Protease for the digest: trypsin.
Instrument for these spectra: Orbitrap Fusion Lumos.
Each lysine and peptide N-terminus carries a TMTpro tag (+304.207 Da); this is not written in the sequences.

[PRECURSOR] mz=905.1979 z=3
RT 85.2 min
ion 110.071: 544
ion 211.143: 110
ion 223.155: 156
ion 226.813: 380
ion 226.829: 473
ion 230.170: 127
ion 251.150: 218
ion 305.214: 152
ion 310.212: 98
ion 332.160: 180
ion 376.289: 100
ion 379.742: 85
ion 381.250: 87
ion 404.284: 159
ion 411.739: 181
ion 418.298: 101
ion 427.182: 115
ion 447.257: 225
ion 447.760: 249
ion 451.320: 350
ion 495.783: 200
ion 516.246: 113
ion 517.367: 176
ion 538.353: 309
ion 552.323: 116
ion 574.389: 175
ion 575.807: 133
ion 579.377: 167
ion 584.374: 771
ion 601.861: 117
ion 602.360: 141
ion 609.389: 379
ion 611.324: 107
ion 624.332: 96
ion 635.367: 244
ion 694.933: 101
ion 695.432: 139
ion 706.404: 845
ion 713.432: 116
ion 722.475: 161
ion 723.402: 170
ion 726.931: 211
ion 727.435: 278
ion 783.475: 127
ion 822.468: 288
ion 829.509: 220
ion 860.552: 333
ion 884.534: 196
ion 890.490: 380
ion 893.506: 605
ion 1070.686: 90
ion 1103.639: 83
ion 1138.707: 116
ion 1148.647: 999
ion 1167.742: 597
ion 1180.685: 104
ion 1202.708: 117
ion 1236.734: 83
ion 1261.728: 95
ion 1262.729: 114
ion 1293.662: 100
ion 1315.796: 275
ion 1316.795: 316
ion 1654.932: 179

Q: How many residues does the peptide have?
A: Peptide length = 20 residues.

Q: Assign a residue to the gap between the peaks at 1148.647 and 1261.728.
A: Spacing 113.081 -> leucine or isoleucine (L/I), residue mass 113.084.

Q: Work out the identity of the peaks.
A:
110.071,Imm-H
305.214,tag ion
310.212,int PLV
381.250,int VAPL
427.182,int PAEE
451.320,y1
538.353,y2
609.389,y3
624.332,b3
722.475,y4
723.402,b4
726.931,b11^2
727.435,b11^2 M+1
783.475,b12^2
822.468,b5
829.509,b6-CH4SO
893.506,b6
1103.639,b8
1138.707,b9-CH4SO
1148.647,y8
1202.708,b9
1261.728,y9
1262.729,y9 M+1
1315.796,b10
1316.795,b10 M+1

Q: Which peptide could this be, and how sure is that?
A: TM[Oxidation]AVVAPLVLHLPAEEIASK 0.99

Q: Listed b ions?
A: b3, b4, b5, b6, b8, b9, b10, b11 and b12.